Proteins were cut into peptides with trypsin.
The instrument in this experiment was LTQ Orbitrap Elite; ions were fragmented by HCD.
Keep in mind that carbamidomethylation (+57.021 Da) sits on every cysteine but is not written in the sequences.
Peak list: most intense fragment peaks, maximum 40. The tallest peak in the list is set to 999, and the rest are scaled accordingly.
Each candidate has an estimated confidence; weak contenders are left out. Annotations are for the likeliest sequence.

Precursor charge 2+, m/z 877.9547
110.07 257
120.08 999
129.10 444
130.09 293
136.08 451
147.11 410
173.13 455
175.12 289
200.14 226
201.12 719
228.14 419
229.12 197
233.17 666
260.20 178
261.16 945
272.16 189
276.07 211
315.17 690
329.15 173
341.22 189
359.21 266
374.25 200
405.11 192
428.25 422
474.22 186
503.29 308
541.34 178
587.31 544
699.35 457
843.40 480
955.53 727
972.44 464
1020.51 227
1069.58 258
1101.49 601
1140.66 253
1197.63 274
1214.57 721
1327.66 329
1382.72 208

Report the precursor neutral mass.
With 1.00728 as the proton mass, (m/z − 1.00728) × 2 = 1753.895 Da.

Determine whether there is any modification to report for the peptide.
No modifications to list.

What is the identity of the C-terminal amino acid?
R, arginine.

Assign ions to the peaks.
175.12 [y1]; 359.21 [y3]; 699.35 [y6]; 843.40 [y8]; 972.44 [y9]; 1101.49 [y10]; 1214.57 [y11]; 1327.66 [y12]; 201.12 [b2]; 315.17 [b3]; 428.25 [b4]; 541.34 [b5]; 173.13 [a2]; 341.22 [internal-LNL]

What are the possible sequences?
SLNLLLEEGSPENPSR
P(correct): 99%
Other contenders: nothing close